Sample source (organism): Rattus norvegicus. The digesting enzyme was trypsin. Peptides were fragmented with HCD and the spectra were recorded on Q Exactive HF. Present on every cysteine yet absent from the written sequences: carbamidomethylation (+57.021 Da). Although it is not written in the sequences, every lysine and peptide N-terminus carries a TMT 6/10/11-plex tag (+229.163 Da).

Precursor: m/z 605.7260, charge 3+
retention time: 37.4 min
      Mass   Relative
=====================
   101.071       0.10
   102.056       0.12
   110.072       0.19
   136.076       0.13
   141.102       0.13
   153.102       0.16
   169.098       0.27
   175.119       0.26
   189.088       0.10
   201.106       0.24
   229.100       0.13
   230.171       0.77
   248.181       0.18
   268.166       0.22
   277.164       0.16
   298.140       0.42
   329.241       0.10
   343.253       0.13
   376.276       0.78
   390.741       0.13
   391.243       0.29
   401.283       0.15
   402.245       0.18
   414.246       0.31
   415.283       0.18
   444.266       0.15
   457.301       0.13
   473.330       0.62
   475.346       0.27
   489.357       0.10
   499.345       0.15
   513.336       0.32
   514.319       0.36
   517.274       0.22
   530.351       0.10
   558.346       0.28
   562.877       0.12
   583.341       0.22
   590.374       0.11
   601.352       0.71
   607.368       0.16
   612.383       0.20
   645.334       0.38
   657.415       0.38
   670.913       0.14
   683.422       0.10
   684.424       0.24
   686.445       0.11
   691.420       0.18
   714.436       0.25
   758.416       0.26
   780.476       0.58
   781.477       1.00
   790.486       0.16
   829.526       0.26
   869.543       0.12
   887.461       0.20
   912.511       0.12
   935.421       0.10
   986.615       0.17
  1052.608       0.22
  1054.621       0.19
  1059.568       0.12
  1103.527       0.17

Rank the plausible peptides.
1. EKIPVVTDVK, 99%

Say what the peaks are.
102.056 [E immonium]; 230.171 [intact tag]; 376.276 [y1]; 415.283 [b3²⁺]; 475.346 [y2]; 513.336 [b5²⁺]; 562.877 [b6²⁺]; 590.374 [y3]; 670.913 [b8²⁺]; 691.420 [y4]; 790.486 [y5]; 986.615 [y7]